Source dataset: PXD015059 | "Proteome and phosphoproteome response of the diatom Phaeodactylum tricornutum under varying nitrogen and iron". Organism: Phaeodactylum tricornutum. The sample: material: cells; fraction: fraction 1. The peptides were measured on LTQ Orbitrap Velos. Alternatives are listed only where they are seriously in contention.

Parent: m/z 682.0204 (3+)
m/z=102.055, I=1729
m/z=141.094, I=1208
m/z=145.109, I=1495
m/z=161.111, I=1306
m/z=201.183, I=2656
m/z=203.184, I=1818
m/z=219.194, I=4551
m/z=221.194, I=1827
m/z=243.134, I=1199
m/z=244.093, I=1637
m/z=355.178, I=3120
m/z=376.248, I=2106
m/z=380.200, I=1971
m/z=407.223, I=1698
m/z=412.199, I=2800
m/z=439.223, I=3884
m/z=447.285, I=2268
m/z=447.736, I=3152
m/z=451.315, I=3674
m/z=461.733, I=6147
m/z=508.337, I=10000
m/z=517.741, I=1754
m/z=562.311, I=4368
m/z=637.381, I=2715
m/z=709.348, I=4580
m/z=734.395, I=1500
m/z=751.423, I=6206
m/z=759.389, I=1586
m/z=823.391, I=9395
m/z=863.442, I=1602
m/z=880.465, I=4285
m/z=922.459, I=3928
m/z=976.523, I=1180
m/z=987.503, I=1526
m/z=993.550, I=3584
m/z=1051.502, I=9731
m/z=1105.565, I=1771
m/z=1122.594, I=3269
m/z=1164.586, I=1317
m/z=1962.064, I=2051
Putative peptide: (itraq8)-AADM(ox)NVELENEGK(itraq8) (0.99)
Elemental formula: C71[13C]14H142N22[15N]2O31S
Mass error: -0.5 ppm
Bonds covered: 12 of 12
Neutral mass: 2043.039 Da
Matched peaks: imm. E (102.06) | internal-EL (243.13) | internal-EN (244.09) | b1 (376.25) | b2 (447.29) | y1 (451.32) | y2 (508.34) | b3 (562.31) | y3 (637.38) | b4 (709.35) | y4-NH3 (734.40) | y4 (751.42) | b5-CH4SO (759.39) | b5 (823.39) | y5-NH3 (863.44) | y5 (880.47) | b6 (922.46) | y6-NH3 (976.52) | b7-CH4SO (987.50) | y6 (993.55) | b7 (1051.50) | y7-NH3 (1105.57) | y7 (1122.59) | b8 (1164.59)